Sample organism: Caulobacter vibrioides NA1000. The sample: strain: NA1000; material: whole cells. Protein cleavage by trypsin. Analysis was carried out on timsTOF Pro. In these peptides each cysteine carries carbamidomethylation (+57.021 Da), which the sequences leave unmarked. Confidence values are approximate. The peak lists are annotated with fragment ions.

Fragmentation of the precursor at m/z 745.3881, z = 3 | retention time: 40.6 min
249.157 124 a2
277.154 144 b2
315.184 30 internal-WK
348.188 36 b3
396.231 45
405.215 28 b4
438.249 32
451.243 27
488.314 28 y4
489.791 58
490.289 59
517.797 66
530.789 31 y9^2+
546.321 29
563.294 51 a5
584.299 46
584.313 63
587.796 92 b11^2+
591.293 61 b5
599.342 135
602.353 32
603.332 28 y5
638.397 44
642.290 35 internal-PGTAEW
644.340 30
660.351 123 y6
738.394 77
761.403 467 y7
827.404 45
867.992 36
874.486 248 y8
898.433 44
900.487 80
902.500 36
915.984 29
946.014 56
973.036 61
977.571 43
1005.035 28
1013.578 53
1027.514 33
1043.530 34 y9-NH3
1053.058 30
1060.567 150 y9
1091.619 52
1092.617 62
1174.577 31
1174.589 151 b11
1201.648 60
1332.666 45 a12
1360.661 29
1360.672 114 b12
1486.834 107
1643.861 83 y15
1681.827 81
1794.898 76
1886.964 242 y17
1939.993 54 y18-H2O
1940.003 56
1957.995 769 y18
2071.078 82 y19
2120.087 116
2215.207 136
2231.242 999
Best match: YIAGWKPGTAEWITGDVELK
Posterior probability: 99%
Lower-ranked matches: none
PTMs: none; Molecular formula: C105H156N24O30; Mass error: +0.2 ppm; Matched intensity: 51%; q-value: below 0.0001; Neutral mass: 2233.142 Da
Further peaks fit a co-eluting peptide: KVNSAVFPGLQGGPLEHVIAAK/3 at m/z 744.75, with y6 638.397, b9 900.487, y9 977.571, b10 1013.578, y11 1091.619, y15 1486.834